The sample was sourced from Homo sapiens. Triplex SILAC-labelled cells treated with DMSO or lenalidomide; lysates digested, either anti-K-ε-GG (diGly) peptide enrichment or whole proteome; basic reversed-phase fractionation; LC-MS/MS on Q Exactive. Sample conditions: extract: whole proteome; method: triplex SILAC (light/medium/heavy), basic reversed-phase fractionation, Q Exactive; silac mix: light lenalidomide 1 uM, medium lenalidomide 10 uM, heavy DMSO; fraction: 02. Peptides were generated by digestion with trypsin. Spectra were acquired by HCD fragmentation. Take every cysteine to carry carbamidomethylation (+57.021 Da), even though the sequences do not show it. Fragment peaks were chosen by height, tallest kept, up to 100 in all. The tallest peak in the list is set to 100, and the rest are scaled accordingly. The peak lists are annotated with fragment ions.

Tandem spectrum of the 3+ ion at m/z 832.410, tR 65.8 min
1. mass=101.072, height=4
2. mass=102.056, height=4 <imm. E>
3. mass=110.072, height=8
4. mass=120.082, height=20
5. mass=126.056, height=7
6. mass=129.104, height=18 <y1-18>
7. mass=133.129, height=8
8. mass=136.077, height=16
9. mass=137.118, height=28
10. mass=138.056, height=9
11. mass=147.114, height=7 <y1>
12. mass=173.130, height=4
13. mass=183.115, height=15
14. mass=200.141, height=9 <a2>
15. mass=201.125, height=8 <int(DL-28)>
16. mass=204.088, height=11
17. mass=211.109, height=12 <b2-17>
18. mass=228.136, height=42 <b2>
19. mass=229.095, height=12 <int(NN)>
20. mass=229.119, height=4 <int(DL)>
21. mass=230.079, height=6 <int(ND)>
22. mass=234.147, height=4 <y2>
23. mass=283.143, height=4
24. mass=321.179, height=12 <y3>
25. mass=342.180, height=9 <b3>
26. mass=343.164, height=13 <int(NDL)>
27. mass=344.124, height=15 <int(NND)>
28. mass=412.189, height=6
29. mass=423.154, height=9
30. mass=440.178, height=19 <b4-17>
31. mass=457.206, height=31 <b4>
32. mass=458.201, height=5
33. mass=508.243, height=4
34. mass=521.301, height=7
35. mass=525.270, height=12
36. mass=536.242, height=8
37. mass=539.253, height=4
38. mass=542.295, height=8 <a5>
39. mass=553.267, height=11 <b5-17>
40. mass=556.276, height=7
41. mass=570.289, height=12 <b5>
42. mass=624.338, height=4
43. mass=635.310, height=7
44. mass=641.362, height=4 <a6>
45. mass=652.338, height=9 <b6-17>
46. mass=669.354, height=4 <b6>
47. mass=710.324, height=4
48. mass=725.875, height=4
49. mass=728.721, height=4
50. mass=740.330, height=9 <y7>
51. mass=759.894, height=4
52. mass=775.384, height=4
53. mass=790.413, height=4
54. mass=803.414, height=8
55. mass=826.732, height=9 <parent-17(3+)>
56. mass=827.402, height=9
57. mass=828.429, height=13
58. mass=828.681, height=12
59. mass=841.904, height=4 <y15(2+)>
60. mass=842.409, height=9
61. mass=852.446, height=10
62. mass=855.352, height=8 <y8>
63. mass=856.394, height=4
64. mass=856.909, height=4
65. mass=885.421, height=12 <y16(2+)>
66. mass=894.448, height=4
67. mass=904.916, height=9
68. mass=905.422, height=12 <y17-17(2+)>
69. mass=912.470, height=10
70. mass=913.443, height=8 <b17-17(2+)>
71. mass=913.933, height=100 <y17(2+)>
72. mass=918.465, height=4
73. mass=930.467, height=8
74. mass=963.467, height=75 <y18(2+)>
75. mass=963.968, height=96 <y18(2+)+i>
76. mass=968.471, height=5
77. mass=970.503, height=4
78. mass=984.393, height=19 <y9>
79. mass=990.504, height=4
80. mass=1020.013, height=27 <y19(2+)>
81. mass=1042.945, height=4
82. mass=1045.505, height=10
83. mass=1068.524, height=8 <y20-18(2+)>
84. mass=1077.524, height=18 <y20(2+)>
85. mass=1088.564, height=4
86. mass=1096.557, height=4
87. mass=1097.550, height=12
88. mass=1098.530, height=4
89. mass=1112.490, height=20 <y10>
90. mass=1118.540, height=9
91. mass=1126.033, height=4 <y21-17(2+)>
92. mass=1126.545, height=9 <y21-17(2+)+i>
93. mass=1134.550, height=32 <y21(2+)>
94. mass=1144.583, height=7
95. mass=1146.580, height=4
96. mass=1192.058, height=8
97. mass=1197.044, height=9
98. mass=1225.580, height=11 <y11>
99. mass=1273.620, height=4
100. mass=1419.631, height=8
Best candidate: LNNDLVGSTENLLKEDSCTASSK (secure, 99%)
Elemental formula: C101H171N29O42S; Monoisotopic mass: 2494.1857 Da; Backbone bonds with an ion: 15 of 22; Source protein: Macoilin (MACO1, Q8N5G2)